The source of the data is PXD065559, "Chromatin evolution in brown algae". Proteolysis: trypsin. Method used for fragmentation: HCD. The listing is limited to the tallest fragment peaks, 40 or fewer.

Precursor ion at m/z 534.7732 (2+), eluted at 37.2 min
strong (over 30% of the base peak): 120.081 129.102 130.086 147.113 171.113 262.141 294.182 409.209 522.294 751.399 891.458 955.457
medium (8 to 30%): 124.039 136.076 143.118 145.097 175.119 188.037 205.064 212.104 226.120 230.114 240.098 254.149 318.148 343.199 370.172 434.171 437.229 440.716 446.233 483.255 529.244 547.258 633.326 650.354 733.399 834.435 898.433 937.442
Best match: IGM(ox)TQIFDK
Match probability: 99%
Not ruled out: none found
Modified residues: oxidation on M3
Monoisotopic mass: 1067.5321 Da
Error: -0.3 ppm
Share of listed intensity explained: 83%
Bond coverage: 8 of 8
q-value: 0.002
Measured neutral mass: 1067.532 Da
Matched peaks: y8-CH4SO (891.458) | y8 (955.457) | y3 (409.209) | y1 (147.113) | y6 (751.399) | y1-H2O (129.102) | y2 (262.141) | Imm-F (120.081) | y4 (522.294) | b2 (171.113) | y1-NH3 (130.086) | internal TQ (230.114) | y7-CH4SO (834.435) | y5 (650.354) | a2 (143.118) | y7 (898.433) | internal TQ-H2O (212.104) | internal GM(ox) (205.064) | b5 (547.258) | y5-NH3 (633.326) | internal TQI (343.199) | b3 (318.148) | b5-CH4SO (483.255) | internal GM(ox)TQ (434.171) | y6-H2O (733.399) | b3-CH4SO (254.149) | y8-H2O (937.442) | y7-H2O^2 (440.716) | b5-H2O (529.244)